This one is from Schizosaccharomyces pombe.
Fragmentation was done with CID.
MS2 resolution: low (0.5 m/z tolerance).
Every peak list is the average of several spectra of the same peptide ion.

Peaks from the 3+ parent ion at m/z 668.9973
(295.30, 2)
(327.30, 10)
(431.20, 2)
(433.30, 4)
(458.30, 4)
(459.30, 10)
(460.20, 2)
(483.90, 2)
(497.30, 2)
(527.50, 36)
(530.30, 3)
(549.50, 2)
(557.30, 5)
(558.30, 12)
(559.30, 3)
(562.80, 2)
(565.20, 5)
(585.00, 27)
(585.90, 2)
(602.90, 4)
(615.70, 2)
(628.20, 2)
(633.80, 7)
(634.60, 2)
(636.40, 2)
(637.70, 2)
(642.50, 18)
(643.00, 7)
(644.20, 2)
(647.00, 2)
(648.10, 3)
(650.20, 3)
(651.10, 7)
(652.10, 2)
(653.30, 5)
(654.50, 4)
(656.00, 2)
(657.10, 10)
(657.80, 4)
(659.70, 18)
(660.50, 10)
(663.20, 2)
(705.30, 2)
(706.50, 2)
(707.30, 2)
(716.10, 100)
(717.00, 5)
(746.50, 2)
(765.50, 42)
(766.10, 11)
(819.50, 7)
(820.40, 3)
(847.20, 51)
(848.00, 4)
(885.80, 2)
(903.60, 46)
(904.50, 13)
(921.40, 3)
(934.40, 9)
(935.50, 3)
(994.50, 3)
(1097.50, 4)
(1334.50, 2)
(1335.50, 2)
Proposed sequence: QAIYVFDDSTPDRPQPR
Confidence: 99%
Other possibilities: none
PTMs: none
Elemental formula: C88H133N25O29
Theoretical neutral mass: 2003.9701 Da
Bond coverage: 11 of 16
Source protein: Aspartate-semialdehyde dehydrogenase (hom2, P78780)
Order not fixed by the main ion series: Q1-A2, P11-D12, P14-R17
Interpreted peaks: {"295.30": "b3-H2O", "327.30": "y5(2+)", "433.30": "y7(2+)", "458.30": "b4-H2O", "459.30": "b4-NH3", "460.20": "b4-NH3+i", "483.90": "y8(2+)", "497.30": "y4", "527.50": "y9(2+)", "557.30": "b5-H2O", "558.30": "b5-NH3", "559.30": "b5-NH3+i", "585.00": "y10(2+)", "642.50": "y11(2+)", "653.30": "y5", "663.20": "parent-H2O(3+)", "705.30": "b6-NH3", "716.10": "y12(2+)", "765.50": "y13(2+)", "819.50": "b7-H2O", "847.20": "y14(2+)", "903.60": "y15(2+)", "934.40": "b8-H2O", "935.50": "b8-H2O+i", "1334.50": "b12-H2O", "1335.50": "b12-H2O+i"}